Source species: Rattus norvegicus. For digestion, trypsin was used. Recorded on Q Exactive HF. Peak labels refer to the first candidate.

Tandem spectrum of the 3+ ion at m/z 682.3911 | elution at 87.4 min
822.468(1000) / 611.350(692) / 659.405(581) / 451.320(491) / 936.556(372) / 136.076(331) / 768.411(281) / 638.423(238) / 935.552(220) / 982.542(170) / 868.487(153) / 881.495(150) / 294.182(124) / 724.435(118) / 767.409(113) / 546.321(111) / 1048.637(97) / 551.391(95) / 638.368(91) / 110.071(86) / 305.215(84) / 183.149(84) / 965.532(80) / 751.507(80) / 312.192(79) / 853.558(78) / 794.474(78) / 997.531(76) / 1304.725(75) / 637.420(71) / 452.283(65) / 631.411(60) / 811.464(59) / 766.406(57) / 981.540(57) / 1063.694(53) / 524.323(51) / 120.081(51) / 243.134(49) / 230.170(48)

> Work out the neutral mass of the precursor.
(m/z − 1.00728) × 3 = 2044.151 Da.

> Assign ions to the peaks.
y1 +K[+304.2071] 451.320
y2 +C[+57.0215] 611.350
y3 +I 724.435
y4 +S 811.464
y5 +G 868.487
y6 +E 997.531
b3 +[+304.2071]-PSG 546.321
b4 +L 659.405
b5 +Y 822.468
b6 +L 935.552
b7 +L 1048.637
a4 631.411
a5 794.474
int(LE) 243.134
immonium Y 136.076
intact tag 305.215

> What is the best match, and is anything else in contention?
[+304.2071]-PSGLYLLEGSIC[+57.0215]K[+304.2071] (confidence 99%)